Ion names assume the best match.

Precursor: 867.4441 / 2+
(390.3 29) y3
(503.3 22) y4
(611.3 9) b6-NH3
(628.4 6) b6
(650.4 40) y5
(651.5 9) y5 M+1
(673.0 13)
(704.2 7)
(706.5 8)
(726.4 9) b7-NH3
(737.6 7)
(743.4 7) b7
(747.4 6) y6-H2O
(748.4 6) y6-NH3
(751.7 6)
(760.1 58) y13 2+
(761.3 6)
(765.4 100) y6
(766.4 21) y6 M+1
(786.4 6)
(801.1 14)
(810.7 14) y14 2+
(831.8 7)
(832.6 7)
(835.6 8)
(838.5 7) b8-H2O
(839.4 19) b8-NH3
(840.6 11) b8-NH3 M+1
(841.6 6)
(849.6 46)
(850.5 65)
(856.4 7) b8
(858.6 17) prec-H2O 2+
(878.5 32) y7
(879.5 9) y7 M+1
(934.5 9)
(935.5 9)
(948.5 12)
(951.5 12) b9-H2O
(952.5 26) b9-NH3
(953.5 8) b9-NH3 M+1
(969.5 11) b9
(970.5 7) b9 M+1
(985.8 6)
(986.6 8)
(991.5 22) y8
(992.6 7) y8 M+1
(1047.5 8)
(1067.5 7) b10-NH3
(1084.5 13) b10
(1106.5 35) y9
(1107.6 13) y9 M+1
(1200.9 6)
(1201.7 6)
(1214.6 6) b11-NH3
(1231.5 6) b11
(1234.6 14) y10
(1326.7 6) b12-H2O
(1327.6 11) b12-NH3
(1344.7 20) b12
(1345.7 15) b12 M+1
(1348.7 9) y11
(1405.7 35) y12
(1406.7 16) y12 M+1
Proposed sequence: NTLGNQDLIDFINTR, probability 0.99
Modifications: none
Elemental formula: C74H120N22O26
Calculated mass: 1732.8744 Da
Backbone bonds with an ion: 12 of 14

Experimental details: The sample was taken from Magallana gigas. The sample: material: gill mitochondria; extract: phosphoprotein-enriched mitochondrial proteins. The protein sample was treated with trypsin for digestion. Fragments were measured at unit resolution, so match them within 0.5 m/z.